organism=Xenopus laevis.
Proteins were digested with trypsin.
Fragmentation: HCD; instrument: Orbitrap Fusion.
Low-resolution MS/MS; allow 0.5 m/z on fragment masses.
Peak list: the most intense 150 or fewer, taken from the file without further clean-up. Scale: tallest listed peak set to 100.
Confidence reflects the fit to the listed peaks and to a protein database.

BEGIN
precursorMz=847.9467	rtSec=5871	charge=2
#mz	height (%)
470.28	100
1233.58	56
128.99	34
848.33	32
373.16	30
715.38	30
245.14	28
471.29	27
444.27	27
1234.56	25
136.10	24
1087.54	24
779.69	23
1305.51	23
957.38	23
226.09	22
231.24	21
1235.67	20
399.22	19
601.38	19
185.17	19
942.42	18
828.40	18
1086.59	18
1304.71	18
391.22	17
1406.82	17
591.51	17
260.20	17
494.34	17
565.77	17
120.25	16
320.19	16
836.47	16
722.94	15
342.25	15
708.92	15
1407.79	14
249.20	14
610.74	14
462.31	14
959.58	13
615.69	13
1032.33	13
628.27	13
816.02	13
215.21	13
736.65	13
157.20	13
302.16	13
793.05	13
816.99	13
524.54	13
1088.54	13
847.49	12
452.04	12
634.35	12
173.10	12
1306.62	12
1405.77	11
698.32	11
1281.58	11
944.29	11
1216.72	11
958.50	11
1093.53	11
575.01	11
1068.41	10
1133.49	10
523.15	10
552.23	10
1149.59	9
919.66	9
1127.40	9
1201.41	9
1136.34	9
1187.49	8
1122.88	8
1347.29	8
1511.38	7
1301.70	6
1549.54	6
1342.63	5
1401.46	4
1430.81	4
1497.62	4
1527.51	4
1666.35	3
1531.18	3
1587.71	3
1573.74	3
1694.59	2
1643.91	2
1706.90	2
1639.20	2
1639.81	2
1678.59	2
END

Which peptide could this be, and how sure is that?
1. AAFTAFEEINMPLLK 99%

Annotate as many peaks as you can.
260.20 (y2) | 470.28 (y4) | 601.38 (y5) | 715.38 (y6) | 828.40 (y7) | 957.38 (y8) | 1086.59 (y9) | 1233.58 (y10) | 1304.71 (y11) | 1405.77 (y12) | 391.22 (b4) | 462.31 (b5) | 128.99 (y1-H2O) | 698.32 (y6-NH3) | 444.27 (b5-H2O) | 1305.51 (b12-NH3) | 373.16 (y3 or b4-H2O) | 120.25 (imm(F)) | 471.29 (y4 M+1) | 958.50 (y8 M+1) | 1234.56 (y10 M+1) | 1306.62 (b12-NH3 M+1)

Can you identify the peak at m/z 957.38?
Ion y8 is the peak at m/z 957.38: the last 8 residues (EINMPLLK), charge 1+.

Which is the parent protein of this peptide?
Coiled-coil domain-containing protein 124-B (ccdc124-b, Q6DD17), residues 166 to 180.